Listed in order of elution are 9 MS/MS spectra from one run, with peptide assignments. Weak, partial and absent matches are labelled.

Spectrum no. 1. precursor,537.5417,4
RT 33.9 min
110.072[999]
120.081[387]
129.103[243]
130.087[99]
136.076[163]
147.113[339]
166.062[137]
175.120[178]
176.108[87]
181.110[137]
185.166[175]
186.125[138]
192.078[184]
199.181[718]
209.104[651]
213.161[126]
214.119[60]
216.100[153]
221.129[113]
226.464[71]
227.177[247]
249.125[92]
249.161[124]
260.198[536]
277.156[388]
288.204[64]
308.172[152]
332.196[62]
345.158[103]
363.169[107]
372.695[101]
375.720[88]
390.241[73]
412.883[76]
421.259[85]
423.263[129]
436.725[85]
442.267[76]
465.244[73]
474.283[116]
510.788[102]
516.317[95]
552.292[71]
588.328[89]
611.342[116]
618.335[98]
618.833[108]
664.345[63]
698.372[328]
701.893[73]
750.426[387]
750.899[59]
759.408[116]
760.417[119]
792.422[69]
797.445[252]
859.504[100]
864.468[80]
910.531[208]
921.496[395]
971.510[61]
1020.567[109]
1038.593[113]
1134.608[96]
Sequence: AHVLAHDAGVHQLVSHWLR as its M+1 isotope (prob. 0.99)
Marked peaks:
110.072[999] (Imm-H)
120.081[387] (?)
129.103[243] (?)
130.087[99] (?)
136.076[163] (?)
147.113[339] (?)
166.062[137] (?)
175.120[178] (y1)
176.108[87] (?)
181.110[137] (a2)
185.166[175] (?)
186.125[138] (?)
192.078[184] (?)
199.181[718] (?)
209.104[651] (b2)
213.161[126] (?)
214.119[60] (?)
216.100[153] (?)
221.129[113] (?)
226.464[71] (?)
227.177[247] (?)
249.125[92] (?)
249.161[124] (?)
260.198[536] (?)
277.156[388] (?)
288.204[64] (y2)
308.172[152] (b3)
332.196[62] (?)
345.158[103] (?)
363.169[107] (?)
372.695[101] (b7^2)
375.720[88] (?)
390.241[73] (?)
412.883[76] (b12^3)
421.259[85] (b4)
423.263[129] (?)
436.725[85] (b9^2)
442.267[76] (?)
465.244[73] (?)
474.283[116] (y3)
510.788[102] (y8-H2O^2)
516.317[95] (?)
552.292[71] (y14^3)
588.328[89] (y9^2)
611.342[116] (y4)
618.335[98] (?)
618.833[108] (?)
664.345[63] (?)
698.372[328] (y5)
701.893[73] (y12^2)
750.426[387] (?)
750.899[59] (y13-NH3^2)
759.408[116] (y13^2)
760.417[119] (?)
792.422[69] (?)
797.445[252] (y6)
859.504[100] (?)
864.468[80] (?)
910.531[208] (y7)
921.496[395] (?)
971.510[61] (b10)
1020.567[109] (?)
1038.593[113] (y8)
1134.608[96] (?)

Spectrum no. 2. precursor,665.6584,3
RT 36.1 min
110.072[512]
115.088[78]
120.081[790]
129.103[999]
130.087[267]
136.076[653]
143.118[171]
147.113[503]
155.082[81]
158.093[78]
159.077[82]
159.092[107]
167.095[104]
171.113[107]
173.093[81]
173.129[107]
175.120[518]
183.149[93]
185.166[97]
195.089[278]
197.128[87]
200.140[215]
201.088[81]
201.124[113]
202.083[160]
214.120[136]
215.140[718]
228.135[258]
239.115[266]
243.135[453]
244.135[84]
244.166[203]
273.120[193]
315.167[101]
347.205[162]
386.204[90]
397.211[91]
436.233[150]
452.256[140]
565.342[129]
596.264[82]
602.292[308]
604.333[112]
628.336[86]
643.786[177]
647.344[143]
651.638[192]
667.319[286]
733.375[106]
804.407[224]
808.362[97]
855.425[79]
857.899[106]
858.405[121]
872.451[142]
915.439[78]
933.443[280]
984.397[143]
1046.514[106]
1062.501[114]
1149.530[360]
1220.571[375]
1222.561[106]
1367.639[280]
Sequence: LEASNLFASEEAEEQ[+0.9840]AKK (prob. 0.90)
Marked peaks:
110.072[512] (?)
115.088[78] (?)
120.081[790] (Imm-F)
129.103[999] (y1-H2O)
130.087[267] (y1-NH3)
136.076[653] (?)
143.118[171] (?)
147.113[503] (y1)
155.082[81] (?)
158.093[78] (?)
159.077[82] (?)
159.092[107] (?)
167.095[104] (?)
171.113[107] (?)
173.093[81] (?)
173.129[107] (?)
175.120[518] (?)
183.149[93] (?)
185.166[97] (?)
195.089[278] (?)
197.128[87] (?)
200.140[215] (?)
201.088[81] (?)
201.124[113] (?)
202.083[160] (?)
214.120[136] (?)
215.140[718] (a2)
228.135[258] (?)
239.115[266] (?)
243.135[453] (b2)
244.135[84] (?)
244.166[203] (?)
273.120[193] (internal ASN)
315.167[101] (internal SNL)
347.205[162] (?)
386.204[90] (internal ASNL)
397.211[91] (?)
436.233[150] (?)
452.256[140] (?)
565.342[129] (?)
596.264[82] (?)
602.292[308] (?)
604.333[112] (y5)
628.336[86] (b6)
643.786[177] (?)
647.344[143] (?)
651.638[192] (?)
667.319[286] (?)
733.375[106] (y6)
804.407[224] (y7)
808.362[97] (?)
855.425[79] (?)
857.899[106] (?)
858.405[121] (?)
872.451[142] (?)
915.439[78] (?)
933.443[280] (?)
984.397[143] (?)
1046.514[106] (?)
1062.501[114] (?)
1149.530[360] (y10)
1220.571[375] (y11)
1222.561[106] (?)
1367.639[280] (y12)

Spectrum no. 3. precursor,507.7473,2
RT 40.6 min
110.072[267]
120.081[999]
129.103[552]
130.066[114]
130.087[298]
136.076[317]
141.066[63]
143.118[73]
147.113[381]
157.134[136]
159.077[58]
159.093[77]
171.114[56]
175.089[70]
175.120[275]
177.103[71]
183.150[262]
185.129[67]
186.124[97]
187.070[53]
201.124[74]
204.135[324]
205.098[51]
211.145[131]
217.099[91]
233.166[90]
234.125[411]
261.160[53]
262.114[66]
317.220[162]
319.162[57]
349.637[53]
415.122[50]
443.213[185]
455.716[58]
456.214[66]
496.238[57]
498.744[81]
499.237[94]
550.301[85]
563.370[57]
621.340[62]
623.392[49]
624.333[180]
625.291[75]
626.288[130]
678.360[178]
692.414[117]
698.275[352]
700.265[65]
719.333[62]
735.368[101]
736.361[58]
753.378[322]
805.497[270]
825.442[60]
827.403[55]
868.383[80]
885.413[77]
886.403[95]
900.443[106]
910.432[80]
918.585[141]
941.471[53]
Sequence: NFEGLDLGK plus a sodium ion in place of a proton (+21.982 Da), site not determined (prob. 0.45); NFEGLDIGK and a sodium ion in place of a proton (+21.982 Da), position not fixed by the fragments (prob. 0.45)
Marked peaks, taking the likeliest candidate:
110.072[267] (?)
120.081[999] (Imm-F)
129.103[552] (y1-H2O)
130.066[114] (?)
130.087[298] (y1-NH3)
136.076[317] (?)
141.066[63] (?)
143.118[73] (internal GL-CO)
147.113[381] (y1)
157.134[136] (?)
159.077[58] (internal EG-CO)
159.093[77] (?)
171.114[56] (internal GL)
175.089[70] (?)
175.120[275] (?)
177.103[71] (?)
183.150[262] (?)
185.129[67] (?)
186.124[97] (y2-H2O)
187.070[53] (internal EG)
201.124[74] (?)
204.135[324] (y2)
205.098[51] (?)
211.145[131] (?)
217.099[91] (?)
233.166[90] (?)
234.125[411] (a2)
261.160[53] (?)
262.114[66] (?)
317.220[162] (y3)
319.162[57] (?)
349.637[53] (?)
415.122[50] (?)
443.213[185] (?)
455.716[58] (?)
456.214[66] (?)
496.238[57] (?)
498.744[81] (parent-H2O^2)
499.237[94] (parent-NH3^2)
550.301[85] (?)
563.370[57] (?)
621.340[62] (?)
623.392[49] (?)
624.333[180] (y6)
625.291[75] (?)
626.288[130] (?)
678.360[178] (?)
692.414[117] (?)
698.275[352] (b6)
700.265[65] (?)
719.333[62] (?)
735.368[101] (y7-H2O)
736.361[58] (y7-NH3)
753.378[322] (y7)
805.497[270] (?)
825.442[60] (?)
827.403[55] (?)
868.383[80] (b8)
885.413[77] (?)
886.403[95] (?)
900.443[106] (y8)
910.432[80] (?)
918.585[141] (?)
941.471[53] (?)

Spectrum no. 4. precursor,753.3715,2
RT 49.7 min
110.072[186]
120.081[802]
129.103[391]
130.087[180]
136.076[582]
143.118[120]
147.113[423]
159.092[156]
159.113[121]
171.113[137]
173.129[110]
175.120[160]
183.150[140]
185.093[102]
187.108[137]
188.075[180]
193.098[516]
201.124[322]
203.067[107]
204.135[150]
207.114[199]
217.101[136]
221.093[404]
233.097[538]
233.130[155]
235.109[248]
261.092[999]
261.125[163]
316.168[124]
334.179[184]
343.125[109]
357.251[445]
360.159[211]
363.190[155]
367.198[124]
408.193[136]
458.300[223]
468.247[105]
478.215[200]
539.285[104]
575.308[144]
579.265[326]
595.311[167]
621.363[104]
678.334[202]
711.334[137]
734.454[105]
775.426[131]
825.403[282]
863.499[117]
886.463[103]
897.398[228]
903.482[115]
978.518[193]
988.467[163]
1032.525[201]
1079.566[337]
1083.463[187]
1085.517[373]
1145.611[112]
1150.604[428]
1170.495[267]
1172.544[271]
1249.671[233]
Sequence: LEETENITEEAVK as its M+1 isotope (prob. 0.30); LGFASFASEPYTSK as its M+1 isotope (prob. 0.20)
Marked peaks, taking the likeliest candidate:
110.072[186] (?)
120.081[802] (?)
129.103[391] (y1-H2O)
130.087[180] (y1-NH3)
136.076[582] (?)
143.118[120] (?)
147.113[423] (y1)
159.092[156] (?)
159.113[121] (?)
171.113[137] (?)
173.129[110] (?)
175.120[160] (?)
183.150[140] (?)
185.093[102] (?)
187.108[137] (?)
188.075[180] (?)
193.098[516] (?)
201.124[322] (?)
203.067[107] (?)
204.135[150] (?)
207.114[199] (?)
217.101[136] (?)
221.093[404] (?)
233.097[538] (?)
233.130[155] (?)
235.109[248] (?)
261.092[999] (?)
261.125[163] (?)
316.168[124] (?)
334.179[184] (?)
343.125[109] (?)
357.251[445] (?)
360.159[211] (?)
363.190[155] (?)
367.198[124] (?)
408.193[136] (?)
458.300[223] (?)
468.247[105] (?)
478.215[200] (?)
539.285[104] (?)
575.308[144] (y5)
579.265[326] (?)
595.311[167] (?)
621.363[104] (?)
678.334[202] (?)
711.334[137] (?)
734.454[105] (?)
775.426[131] (?)
825.403[282] (?)
863.499[117] (?)
886.463[103] (y8-NH3)
897.398[228] (?)
903.482[115] (y8)
978.518[193] (?)
988.467[163] (?)
1032.525[201] (y9)
1079.566[337] (?)
1083.463[187] (?)
1085.517[373] (?)
1145.611[112] (?)
1150.604[428] (?)
1170.495[267] (b10-H2O)
1172.544[271] (?)
1249.671[233] (?)

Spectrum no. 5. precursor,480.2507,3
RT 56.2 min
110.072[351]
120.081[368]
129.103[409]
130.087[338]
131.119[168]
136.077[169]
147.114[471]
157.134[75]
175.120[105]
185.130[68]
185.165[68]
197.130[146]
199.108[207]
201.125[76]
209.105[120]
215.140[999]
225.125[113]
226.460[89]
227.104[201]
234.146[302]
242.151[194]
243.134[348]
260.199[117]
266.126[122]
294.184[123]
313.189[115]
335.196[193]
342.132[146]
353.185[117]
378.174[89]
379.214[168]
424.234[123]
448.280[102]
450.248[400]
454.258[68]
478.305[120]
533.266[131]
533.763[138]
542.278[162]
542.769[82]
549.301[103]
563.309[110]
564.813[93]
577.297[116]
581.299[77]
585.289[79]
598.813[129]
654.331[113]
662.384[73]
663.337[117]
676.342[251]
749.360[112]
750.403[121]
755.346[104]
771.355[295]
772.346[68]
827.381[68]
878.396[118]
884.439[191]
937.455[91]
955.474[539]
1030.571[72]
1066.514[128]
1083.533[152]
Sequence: LEIQAIADDITSK, carrying a sodium ion in place of a proton (+21.982 Da) at an undetermined site (prob. 0.90)
Marked peaks:
110.072[351] (?)
120.081[368] (?)
129.103[409] (y1-H2O)
130.087[338] (y1-NH3)
131.119[168] (?)
136.077[169] (?)
147.114[471] (y1)
157.134[75] (internal AI-CO)
175.120[105] (?)
185.130[68] (internal AI)
185.165[68] (?)
197.130[146] (?)
199.108[207] (?)
201.125[76] (?)
209.105[120] (?)
215.140[999] (a2)
225.125[113] (b2-H2O)
226.460[89] (?)
227.104[201] (?)
234.146[302] (y2)
242.151[194] (internal IQ)
243.134[348] (b2)
260.199[117] (?)
266.126[122] (?)
294.184[123] (?)
313.189[115] (internal IQA)
335.196[193] (y3)
342.132[146] (?)
353.185[117] (?)
378.174[89] (?)
379.214[168] (?)
424.234[123] (?)
448.280[102] (y4)
450.248[400] (?)
454.258[68] (?)
478.305[120] (?)
533.266[131] (y10-H2O^2)
533.763[138] (y10-NH3^2)
542.278[162] (y10^2)
542.769[82] (?)
549.301[103] (?)
563.309[110] (y5)
564.813[93] (?)
577.297[116] (?)
581.299[77] (?)
585.289[79] (?)
598.813[129] (y11^2)
654.331[113] (y12-H2O^2)
662.384[73] (?)
663.337[117] (y12^2)
676.342[251] (?)
749.360[112] (?)
750.403[121] (?)
755.346[104] (?)
771.355[295] (y7)
772.346[68] (?)
827.381[68] (?)
878.396[118] (?)
884.439[191] (y8)
937.455[91] (y9-H2O)
955.474[539] (y9)
1030.571[72] (?)
1066.514[128] (y10-NH3)
1083.533[152] (y10)

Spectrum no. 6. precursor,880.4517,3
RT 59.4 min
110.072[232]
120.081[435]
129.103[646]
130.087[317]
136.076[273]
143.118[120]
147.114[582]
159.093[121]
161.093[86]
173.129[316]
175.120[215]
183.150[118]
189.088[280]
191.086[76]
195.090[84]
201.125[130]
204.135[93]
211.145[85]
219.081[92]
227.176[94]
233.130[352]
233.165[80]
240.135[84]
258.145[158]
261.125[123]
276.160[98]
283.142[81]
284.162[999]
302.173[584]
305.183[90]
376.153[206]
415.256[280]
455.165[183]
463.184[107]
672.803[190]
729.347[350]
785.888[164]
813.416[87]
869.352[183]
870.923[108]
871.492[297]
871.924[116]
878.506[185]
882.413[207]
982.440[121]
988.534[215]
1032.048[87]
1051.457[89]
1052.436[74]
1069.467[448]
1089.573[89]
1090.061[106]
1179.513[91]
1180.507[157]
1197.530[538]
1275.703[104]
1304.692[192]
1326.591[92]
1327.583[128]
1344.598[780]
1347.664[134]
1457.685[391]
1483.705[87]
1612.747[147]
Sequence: SLPYDSPGQTFVAFEKPEGVLATGK as its M+1 isotope (prob. 0.90)
Marked peaks:
110.072[232] (?)
120.081[435] (Imm-F)
129.103[646] (y1-H2O)
130.087[317] (y1-NH3)
136.076[273] (Imm-Y)
143.118[120] (?)
147.114[582] (y1)
159.093[121] (?)
161.093[86] (?)
173.129[316] (a2)
175.120[215] (?)
183.150[118] (?)
189.088[280] (?)
191.086[76] (?)
195.090[84] (?)
201.125[130] (b2)
204.135[93] (y2)
211.145[85] (?)
219.081[92] (?)
227.176[94] (?)
233.130[352] (?)
233.165[80] (?)
240.135[84] (?)
258.145[158] (?)
261.125[123] (?)
276.160[98] (?)
283.142[81] (internal PGQ)
284.162[999] (?)
302.173[584] (?)
305.183[90] (y3)
376.153[206] (internal PYD)
415.256[280] (?)
455.165[183] (?)
463.184[107] (internal PYDS)
672.803[190] (?)
729.347[350] (?)
785.888[164] (?)
813.416[87] (y23^3)
869.352[183] (?)
870.923[108] (?)
871.492[297] (y9)
871.924[116] (?)
878.506[185] (?)
882.413[207] (?)
982.440[121] (?)
988.534[215] (y19^2)
1032.048[87] (y20^2)
1051.457[89] (?)
1052.436[74] (?)
1069.467[448] (?)
1089.573[89] (y21^2)
1090.061[106] (?)
1179.513[91] (?)
1180.507[157] (?)
1197.530[538] (?)
1275.703[104] (y12)
1304.692[192] (?)
1326.591[92] (?)
1327.583[128] (?)
1344.598[780] (?)
1347.664[134] (?)
1457.685[391] (?)
1483.705[87] (?)
1612.747[147] (?)

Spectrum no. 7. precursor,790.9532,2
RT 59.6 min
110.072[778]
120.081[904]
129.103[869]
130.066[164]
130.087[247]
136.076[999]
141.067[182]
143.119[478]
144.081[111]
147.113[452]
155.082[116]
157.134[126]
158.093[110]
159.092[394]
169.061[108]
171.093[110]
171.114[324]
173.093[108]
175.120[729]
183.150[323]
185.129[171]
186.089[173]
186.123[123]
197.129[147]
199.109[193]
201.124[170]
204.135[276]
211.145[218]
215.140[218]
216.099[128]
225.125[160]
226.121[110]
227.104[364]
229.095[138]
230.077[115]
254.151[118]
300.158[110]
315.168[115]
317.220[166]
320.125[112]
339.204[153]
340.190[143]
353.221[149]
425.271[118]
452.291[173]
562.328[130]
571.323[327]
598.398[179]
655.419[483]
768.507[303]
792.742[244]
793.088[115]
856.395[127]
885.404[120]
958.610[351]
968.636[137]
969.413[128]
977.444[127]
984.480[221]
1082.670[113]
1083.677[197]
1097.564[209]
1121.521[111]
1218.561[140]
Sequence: AVNN[+0.9840]VNSIIGPALIGK (prob. 0.50); AVN[+0.9840]NVNSIIGPALIGK (prob. 0.45)
Marked peaks, taking the likeliest candidate:
110.072[778] (?)
120.081[904] (?)
129.103[869] (y1-H2O)
130.066[164] (?)
130.087[247] (y1-NH3)
136.076[999] (?)
141.067[182] (?)
143.119[478] (a2)
144.081[111] (?)
147.113[452] (y1)
155.082[116] (?)
157.134[126] (?)
158.093[110] (?)
159.092[394] (?)
169.061[108] (?)
171.093[110] (?)
171.114[324] (b2)
173.093[108] (?)
175.120[729] (?)
183.150[323] (?)
185.129[171] (?)
186.089[173] (?)
186.123[123] (y2-H2O)
197.129[147] (?)
199.109[193] (?)
201.124[170] (?)
204.135[276] (y2)
211.145[218] (?)
215.140[218] (?)
216.099[128] (?)
225.125[160] (?)
226.121[110] (?)
227.104[364] (?)
229.095[138] (?)
230.077[115] (?)
254.151[118] (?)
300.158[110] (?)
315.168[115] (?)
317.220[166] (y3)
320.125[112] (?)
339.204[153] (?)
340.190[143] (?)
353.221[149] (?)
425.271[118] (?)
452.291[173] (?)
562.328[130] (?)
571.323[327] (?)
598.398[179] (y6)
655.419[483] (y7)
768.507[303] (y8)
792.742[244] (?)
793.088[115] (?)
856.395[127] (?)
885.404[120] (?)
958.610[351] (?)
968.636[137] (y10)
969.413[128] (?)
977.444[127] (?)
984.480[221] (?)
1082.670[113] (y11)
1083.677[197] (?)
1097.564[209] (?)
1121.521[111] (?)
1218.561[140] (?)

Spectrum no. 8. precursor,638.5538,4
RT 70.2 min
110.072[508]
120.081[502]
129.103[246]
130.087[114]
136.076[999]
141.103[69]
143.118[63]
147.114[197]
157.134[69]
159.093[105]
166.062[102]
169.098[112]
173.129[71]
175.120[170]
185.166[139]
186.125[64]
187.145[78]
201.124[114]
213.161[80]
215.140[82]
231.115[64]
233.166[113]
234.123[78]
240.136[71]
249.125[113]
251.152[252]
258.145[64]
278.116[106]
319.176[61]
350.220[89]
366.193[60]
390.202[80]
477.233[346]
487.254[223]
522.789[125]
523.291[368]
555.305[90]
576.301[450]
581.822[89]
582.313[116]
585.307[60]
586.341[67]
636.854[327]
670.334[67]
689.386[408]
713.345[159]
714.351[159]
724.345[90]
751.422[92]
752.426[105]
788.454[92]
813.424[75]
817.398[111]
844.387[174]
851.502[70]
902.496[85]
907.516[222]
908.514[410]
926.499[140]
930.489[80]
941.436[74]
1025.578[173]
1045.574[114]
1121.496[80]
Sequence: LDHPNFYYDLEDVLFDHVSGR (prob. 0.85)
Marked peaks:
110.072[508] (Imm-H)
120.081[502] (Imm-F)
129.103[246] (?)
130.087[114] (?)
136.076[999] (Imm-Y)
141.103[69] (?)
143.118[63] (?)
147.114[197] (?)
157.134[69] (?)
159.093[105] (?)
166.062[102] (?)
169.098[112] (?)
173.129[71] (?)
175.120[170] (y1)
185.166[139] (?)
186.125[64] (?)
187.145[78] (?)
201.124[114] (a2)
213.161[80] (?)
215.140[82] (?)
231.115[64] (?)
233.166[113] (?)
234.123[78] (?)
240.136[71] (?)
249.125[113] (?)
251.152[252] (?)
258.145[64] (?)
278.116[106] (?)
319.176[61] (y3)
350.220[89] (?)
366.193[60] (?)
390.202[80] (?)
477.233[346] (?)
487.254[223] (?)
522.789[125] (?)
523.291[368] (?)
555.305[90] (y5)
576.301[450] (?)
581.822[89] (?)
582.313[116] (?)
585.307[60] (?)
586.341[67] (?)
636.854[327] (?)
670.334[67] (y6)
689.386[408] (?)
713.345[159] (?)
714.351[159] (?)
724.345[90] (b6)
751.422[92] (?)
752.426[105] (?)
788.454[92] (?)
813.424[75] (?)
817.398[111] (y7)
844.387[174] (?)
851.502[70] (?)
902.496[85] (?)
907.516[222] (?)
908.514[410] (?)
926.499[140] (?)
930.489[80] (y8)
941.436[74] (b15^2)
1025.578[173] (?)
1045.574[114] (?)
1121.496[80] (?)

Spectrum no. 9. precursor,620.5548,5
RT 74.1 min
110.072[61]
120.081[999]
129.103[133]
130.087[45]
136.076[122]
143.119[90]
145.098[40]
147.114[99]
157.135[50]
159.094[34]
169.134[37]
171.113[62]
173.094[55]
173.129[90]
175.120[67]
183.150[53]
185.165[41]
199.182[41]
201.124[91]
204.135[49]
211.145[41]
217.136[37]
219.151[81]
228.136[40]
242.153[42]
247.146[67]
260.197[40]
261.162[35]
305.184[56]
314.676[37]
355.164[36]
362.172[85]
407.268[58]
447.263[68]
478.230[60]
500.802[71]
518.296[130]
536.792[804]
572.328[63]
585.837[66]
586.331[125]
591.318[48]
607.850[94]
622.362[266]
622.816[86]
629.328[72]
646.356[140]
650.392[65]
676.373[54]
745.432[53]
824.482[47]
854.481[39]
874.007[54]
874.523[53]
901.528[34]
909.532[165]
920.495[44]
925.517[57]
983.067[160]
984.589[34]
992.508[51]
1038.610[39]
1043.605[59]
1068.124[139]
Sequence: ATLQLAEIKHARLAMVAFLGFAVQAAATGK as its M+1 isotope (prob. 0.90)
Marked peaks:
110.072[61] (Imm-H)
120.081[999] (Imm-F)
129.103[133] (y1-H2O)
130.087[45] (y1-NH3)
136.076[122] (?)
143.119[90] (internal VA-CO)
145.098[40] (a2)
147.114[99] (y1)
157.135[50] (?)
159.094[34] (?)
169.134[37] (?)
171.113[62] (internal VA)
173.094[55] (b2)
173.129[90] (?)
175.120[67] (?)
183.150[53] (?)
185.165[41] (?)
199.182[41] (?)
201.124[91] (?)
204.135[49] (y2)
211.145[41] (?)
217.136[37] (?)
219.151[81] (?)
228.136[40] (internal VQ)
242.153[42] (internal LQ)
247.146[67] (?)
260.197[40] (?)
261.162[35] (internal FL)
305.184[56] (y3)
314.676[37] (y7-H2O^2)
355.164[36] (?)
362.172[85] (?)
407.268[58] (?)
447.263[68] (y5)
478.230[60] (?)
500.802[71] (?)
518.296[130] (y6)
536.792[804] (?)
572.328[63] (?)
585.837[66] (?)
586.331[125] (?)
591.318[48] (?)
607.850[94] (?)
622.362[266] (?)
622.816[86] (?)
629.328[72] (y7-NH3)
646.356[140] (y7)
650.392[65] (?)
676.373[54] (y14^2)
745.432[53] (y8)
824.482[47] (b15^2)
854.481[39] (?)
874.007[54] (b16^2)
874.523[53] (?)
901.528[34] (?)
909.532[165] (b17^2)
920.495[44] (?)
925.517[57] (?)
983.067[160] (b18^2)
984.589[34] (?)
992.508[51] (?)
1038.610[39] (?)
1043.605[59] (?)
1068.124[139] (b20^2)

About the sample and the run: Digest: trypsin. Method used for fragmentation: HCD.